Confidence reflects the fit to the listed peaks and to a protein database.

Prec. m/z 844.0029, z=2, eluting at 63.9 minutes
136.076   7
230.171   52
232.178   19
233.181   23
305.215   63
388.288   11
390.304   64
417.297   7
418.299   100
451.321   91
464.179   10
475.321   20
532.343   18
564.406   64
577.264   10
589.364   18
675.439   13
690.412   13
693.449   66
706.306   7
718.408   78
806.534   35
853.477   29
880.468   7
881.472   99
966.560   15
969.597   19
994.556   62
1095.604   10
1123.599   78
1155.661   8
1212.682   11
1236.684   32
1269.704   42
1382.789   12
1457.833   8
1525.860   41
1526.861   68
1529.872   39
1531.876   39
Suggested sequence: (tmtpro)-IGGGEYIELK(tmtpro), probability 99%
Chemical formula: C65[13C]14H129N13[15N]4O22 | Calculated monoisotopic mass: 1685.9849 Da | Error: +3.7 ppm | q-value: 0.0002 | Protein: Titin (Ttn, A2ASS6) | Protein's organism: Mus musculus | Observed mass: 1685.991 Da
Ion assignments: 136.076 [immonium Y], 305.215 [cleaved tag], 390.304 [a1], 418.299 [b1], 451.321 [y1], 475.321 [b2], 532.343 [b3], 564.406 [y2], 589.364 [b4], 675.439 [y3-18], 690.412 [a5], 693.449 [y3], 718.408 [b5], 806.534 [y4], 853.477 [a6], 881.472 [b6], 966.560 [a7], 969.597 [y5], 994.556 [b7], 1095.604 [a8], 1123.599 [b8], 1155.661 [y7], 1212.682 [y8], 1236.684 [b9], 1269.704 [y9]

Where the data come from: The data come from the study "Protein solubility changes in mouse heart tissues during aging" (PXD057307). The sample was obtained from Mus musculus. The study examines how protein solubility changes in mouse heart tissue with aging, profiling soluble and insoluble protein fractions. Samples from different ages were labeled with 18-plex TMT, pooled and fractionated, so each run holds all conditions. Sample details: material: heart tissue; fraction: 40. The proteins were cleaved with trypsin. Note that the data were acquired on Q Exactive HF with HCD fragmentation.